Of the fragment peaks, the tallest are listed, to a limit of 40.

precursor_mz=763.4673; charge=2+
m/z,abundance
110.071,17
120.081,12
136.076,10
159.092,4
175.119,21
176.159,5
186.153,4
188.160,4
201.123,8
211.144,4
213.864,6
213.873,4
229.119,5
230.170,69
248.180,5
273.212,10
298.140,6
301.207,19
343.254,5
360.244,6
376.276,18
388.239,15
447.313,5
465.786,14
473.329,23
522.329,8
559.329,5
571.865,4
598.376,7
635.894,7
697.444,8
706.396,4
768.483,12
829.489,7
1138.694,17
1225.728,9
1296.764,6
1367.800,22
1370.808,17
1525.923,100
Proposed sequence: [TMT6plex]-ASPLVAIGQTLAR
Posterior probability: 0.99
Calculated mass: 1524.9191 Da; Bonds covered: 6 of 12; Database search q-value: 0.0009; Protein match: Ribosome biogenesis protein SLX9 homolog (SLX9, Q9NSI2); Protein positions: 208-220; Organism: Homo sapiens; Order not shown by the fragments: P3-L4, I7-A12
Peak identities: 175.12 = y1+, 829.49 = y8+, 1138.69 = y11+, 1225.73 = y12+, 301.21 = b1+, 388.24 = b2+, 598.38 = b4+, 697.44 = b5+, 768.48 = b6+, 273.21 = a1+, 360.24 = a2+, 1525.92 = p+, 230.17 = tag ion

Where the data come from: The sample under study is from Homo sapiens. The sample: material: esophageal biopsy; multiplexed: Barrett's esophagus, paired adjacent normal and non-Barrett's control biopsies. Protease used: trypsin. MS used: Q Exactive HF-X. Note that fragments of known charge are reported as if singly charged.